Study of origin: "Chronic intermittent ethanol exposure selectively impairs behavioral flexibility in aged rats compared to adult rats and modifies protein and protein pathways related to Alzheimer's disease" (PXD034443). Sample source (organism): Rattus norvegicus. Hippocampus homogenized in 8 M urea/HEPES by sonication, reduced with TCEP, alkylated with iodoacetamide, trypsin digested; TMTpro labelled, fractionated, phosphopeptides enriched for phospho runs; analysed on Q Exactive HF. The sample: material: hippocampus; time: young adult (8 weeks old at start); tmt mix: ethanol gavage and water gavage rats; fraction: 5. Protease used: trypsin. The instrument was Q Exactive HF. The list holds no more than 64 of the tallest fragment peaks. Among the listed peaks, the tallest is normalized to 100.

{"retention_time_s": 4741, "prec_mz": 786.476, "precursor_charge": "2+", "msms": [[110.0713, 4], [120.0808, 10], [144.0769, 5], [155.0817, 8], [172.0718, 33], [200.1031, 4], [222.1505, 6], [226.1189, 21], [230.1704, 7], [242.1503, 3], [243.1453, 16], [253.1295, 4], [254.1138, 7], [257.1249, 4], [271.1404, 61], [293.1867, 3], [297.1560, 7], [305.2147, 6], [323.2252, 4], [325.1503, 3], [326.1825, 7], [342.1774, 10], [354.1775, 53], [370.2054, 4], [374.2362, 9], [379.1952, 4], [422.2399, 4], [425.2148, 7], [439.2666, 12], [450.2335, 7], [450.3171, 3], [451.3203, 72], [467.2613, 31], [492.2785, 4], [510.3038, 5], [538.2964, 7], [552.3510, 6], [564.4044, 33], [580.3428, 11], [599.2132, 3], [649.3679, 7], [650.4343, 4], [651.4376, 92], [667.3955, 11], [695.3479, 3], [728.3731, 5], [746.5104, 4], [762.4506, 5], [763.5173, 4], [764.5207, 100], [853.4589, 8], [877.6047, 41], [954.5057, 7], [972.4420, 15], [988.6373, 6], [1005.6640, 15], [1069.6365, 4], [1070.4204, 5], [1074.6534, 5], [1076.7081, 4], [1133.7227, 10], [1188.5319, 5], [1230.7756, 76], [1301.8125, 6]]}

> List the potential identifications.
NGVAPGAQILSIK(tmtpro)
Confidence: secure

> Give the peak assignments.
764.5207 [y4] | 651.4376 [y3] | 1230.7756 [y9] | 451.3203 [y1] | 271.1404 [b3] | 354.1775 [int PGAQ] | 877.6047 [y5] | 564.4044 [y2] | 172.0718 [b2] | 467.2613 [int PGAQI] | 226.1189 [int APG] | 243.1453 [a3] | 1005.6640 [y6] | 580.3428 [int PGAQIL] | 1133.7227 [y8] | 342.1774 [b4] | 155.0817 [int PG] | 297.1560 [int APGA] | 254.1138 [b3-NH3] | 988.6373 [y6-NH3] | 305.2147 [whole tag] | 1301.8125 [y10] | 144.0769 [a2] | 1076.7081 [y7] | 257.1249 [int GAQ] | 253.1295 [b3-H2O] | 200.1031 [int AQ] | 746.5104 [y4-H2O] | 242.1503 [int QI] | 695.3479 [b8] | 325.1503 [b4-NH3]

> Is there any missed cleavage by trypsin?
None.

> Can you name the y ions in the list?
y1, y2, y3, y4, y5, y6, y7, y8, y9 and y10.

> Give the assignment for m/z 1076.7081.
Peak m/z 1076.7081 -> y7: the last 7 residues (AQILSIK), charge 1+.